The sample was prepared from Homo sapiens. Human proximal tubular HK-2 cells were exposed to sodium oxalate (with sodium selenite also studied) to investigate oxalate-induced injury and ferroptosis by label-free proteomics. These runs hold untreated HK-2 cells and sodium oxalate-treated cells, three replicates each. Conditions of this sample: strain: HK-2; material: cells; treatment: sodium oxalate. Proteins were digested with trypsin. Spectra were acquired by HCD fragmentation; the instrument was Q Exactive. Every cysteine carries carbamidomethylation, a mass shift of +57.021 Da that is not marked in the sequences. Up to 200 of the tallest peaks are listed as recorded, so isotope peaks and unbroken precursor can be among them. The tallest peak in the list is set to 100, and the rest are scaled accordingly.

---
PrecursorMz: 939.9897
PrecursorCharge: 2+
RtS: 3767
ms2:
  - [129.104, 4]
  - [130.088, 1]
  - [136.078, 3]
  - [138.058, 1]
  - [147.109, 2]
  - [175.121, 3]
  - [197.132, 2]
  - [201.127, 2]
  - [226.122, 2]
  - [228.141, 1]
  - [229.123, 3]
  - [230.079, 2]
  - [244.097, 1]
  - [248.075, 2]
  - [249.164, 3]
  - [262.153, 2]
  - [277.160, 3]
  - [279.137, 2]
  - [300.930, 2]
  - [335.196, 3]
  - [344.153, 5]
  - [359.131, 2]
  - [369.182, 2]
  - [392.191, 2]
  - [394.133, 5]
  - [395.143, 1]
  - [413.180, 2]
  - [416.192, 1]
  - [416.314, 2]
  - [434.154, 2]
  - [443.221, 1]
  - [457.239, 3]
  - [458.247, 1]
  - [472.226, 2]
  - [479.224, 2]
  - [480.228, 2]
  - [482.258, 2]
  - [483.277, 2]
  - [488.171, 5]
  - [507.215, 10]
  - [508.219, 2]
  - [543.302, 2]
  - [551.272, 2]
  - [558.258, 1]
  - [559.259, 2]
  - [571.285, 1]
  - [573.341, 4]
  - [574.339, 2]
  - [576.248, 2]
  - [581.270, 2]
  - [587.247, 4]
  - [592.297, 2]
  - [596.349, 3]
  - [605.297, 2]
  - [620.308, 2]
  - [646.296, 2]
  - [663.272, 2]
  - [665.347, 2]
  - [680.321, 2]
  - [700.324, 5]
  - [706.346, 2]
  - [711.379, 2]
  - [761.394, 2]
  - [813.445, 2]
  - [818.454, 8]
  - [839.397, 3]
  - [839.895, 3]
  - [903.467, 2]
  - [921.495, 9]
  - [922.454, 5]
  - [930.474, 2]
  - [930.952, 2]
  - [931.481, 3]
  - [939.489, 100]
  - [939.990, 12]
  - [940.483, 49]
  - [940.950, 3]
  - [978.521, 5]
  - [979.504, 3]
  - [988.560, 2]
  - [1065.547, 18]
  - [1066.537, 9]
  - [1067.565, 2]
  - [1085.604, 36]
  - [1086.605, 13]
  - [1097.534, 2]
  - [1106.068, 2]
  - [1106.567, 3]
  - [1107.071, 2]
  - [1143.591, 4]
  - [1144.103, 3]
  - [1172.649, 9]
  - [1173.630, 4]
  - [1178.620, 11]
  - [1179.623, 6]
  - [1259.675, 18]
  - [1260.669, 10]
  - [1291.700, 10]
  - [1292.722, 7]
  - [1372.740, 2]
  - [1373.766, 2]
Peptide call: IYDDISSPGLGSTPLTSR (confidence 0.99)
Mods: none
Monoisotopic mass: 1877.9371 Da
Intensity explained: 28%
Cleavages seen: 11 of 17
Organism: Homo sapiens
Observed mass: 1877.965 Da
Termini: one end was not made by the enzyme
Order taken from the database: I1-Y2, G9-L10, G11-T13, P14-T16
Labelled peaks:
136.078,imm(Y)
175.121,y1
249.164,a2
262.153,y2
277.160,b2
392.191,b3
507.215,b4
508.219,b4 M+1
543.302,y11++
573.341,y5
574.339,y5 M+1
620.308,b5
818.454,y8
931.481,p-NH3++
939.990,p++
988.560,y10
1067.565,y11-H2O
1085.604,y11
1086.605,y11 M+1
1172.649,y12
1259.675,y13
1260.669,y13 M+1
1372.740,y14